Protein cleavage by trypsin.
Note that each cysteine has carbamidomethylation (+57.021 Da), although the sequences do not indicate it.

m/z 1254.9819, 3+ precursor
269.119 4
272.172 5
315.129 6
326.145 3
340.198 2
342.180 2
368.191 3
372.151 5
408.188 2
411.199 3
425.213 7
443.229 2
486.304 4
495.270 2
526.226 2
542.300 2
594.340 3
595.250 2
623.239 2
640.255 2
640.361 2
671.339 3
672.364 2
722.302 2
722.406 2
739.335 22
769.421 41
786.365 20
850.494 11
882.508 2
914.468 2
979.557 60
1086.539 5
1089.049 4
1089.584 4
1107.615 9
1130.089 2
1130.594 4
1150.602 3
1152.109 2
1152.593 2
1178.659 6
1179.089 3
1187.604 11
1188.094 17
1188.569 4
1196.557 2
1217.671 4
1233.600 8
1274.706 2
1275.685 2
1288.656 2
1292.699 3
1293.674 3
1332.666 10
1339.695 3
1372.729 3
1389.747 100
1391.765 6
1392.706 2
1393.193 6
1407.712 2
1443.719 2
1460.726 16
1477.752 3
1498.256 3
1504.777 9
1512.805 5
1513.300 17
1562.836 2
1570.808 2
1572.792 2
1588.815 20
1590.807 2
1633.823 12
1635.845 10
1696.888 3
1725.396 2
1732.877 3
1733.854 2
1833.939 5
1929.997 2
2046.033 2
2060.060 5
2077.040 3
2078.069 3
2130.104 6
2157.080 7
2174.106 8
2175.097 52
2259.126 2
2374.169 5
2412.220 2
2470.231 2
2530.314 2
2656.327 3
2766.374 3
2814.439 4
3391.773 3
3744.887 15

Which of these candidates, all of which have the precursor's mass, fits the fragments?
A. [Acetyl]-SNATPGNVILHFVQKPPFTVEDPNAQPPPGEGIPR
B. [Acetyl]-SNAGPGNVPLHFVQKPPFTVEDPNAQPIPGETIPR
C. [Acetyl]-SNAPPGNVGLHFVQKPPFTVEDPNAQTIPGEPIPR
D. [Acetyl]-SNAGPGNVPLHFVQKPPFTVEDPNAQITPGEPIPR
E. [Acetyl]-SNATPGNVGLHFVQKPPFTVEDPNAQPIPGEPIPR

Select B ([Acetyl]-SNAGPGNVPLHFVQKPPFTVEDPNAQPIPGETIPR). Matched ions (b and y): 5 for A, 39 for B, 30 for C, 35 for D and 2 for E.

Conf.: 99%
What each peak is: 272.172 is y2, 315.129 is b3, 326.145 is int. GPGN, 342.180 is int. PPF, 368.191 is int. PGNV, 372.151 is b4, 411.199 is int. PNAQ, 443.229 is int. PPFT, 486.304 is y4, 495.270 is int. PLHF, 526.226 is b6, 542.300 is int. PPFTV, 594.340 is int. PLHFV, 623.239 is b7-17, 671.339 is int. PPFTVE, 672.364 is y6, 722.302 is b8-17, 739.335 is b8, 769.421 is y7, 882.508 is y8, 979.557 is y9, 1086.539 is b11, 1089.584 is y10-18, 1107.615 is y10, 1130.089 is b21^2, 1130.594 is b21^2 M+1, 1152.109 is y21^2, 1178.659 is y11, 1179.089 is b22-17^2, 1187.604 is b22^2, 1233.600 is b12, 1274.706 is y12-18, 1275.685 is y12-17, 1292.699 is y12, 1332.666 is b13, 1372.729 is y13-17, 1389.747 is y13, 1392.706 is b26^2, 1407.712 is y25^2, 1443.719 is b14-17, 1460.726 is b14, 1504.777 is y14, 1512.805 is y27^2, 1513.300 is y27^2 M+1, 1570.808 is b15-18, 1588.815 is b15, 1633.823 is y15, 1732.877 is y16, 1833.939 is y17, 1929.997 is b18, 2060.060 is y19-18, 2078.069 is y19, 2130.104 is b20, 2157.080 is y20-18, 2175.097 is y20, 2259.126 is b21, 2374.169 is b22, 2530.314 is y23, 2656.327 is b25, 2766.374 is b26-18, 2814.439 is y25, 3391.773 is y31